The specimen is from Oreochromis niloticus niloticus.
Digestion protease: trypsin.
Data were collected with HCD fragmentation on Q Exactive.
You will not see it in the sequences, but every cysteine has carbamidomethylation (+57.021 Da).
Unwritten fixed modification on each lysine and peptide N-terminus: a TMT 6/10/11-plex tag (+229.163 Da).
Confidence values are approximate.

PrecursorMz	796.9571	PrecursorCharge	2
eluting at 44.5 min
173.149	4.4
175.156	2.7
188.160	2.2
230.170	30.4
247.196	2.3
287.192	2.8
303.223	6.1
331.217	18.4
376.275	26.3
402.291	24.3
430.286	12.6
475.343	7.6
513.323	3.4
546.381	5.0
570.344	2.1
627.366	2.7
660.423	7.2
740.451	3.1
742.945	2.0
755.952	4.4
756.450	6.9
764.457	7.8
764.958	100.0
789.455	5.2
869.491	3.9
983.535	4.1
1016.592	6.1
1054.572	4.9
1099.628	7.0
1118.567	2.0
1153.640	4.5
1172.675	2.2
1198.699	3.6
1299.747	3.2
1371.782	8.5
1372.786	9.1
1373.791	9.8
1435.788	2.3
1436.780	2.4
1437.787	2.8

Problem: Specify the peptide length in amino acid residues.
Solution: Residue count: 11.

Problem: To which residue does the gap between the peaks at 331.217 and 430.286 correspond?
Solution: The match is valine (V): gap 99.069, residue mass 99.068.

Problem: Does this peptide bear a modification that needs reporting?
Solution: Yes, this peptide has oxidation on M3.

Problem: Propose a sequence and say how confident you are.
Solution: TVM[Oxidation]GGLENAVK - firm

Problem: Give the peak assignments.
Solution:
376.275: y1
475.343: y2
546.381: y3
660.423: y4
1016.592: y8
331.217: b1
430.286: b2
1118.567: b9
1099.628: y9-CH4SO
1198.699: y10-CH4SO
513.323: b3-CH4SO
570.344: b4-CH4SO
627.366: b5-CH4SO
740.451: b6-CH4SO
869.491: b7-CH4SO
983.535: b8-CH4SO
1054.572: b9-CH4SO
1153.640: b10-CH4SO
303.223: a1
402.291: a2
764.958: precursor-CH4SO++
230.170: cleaved tag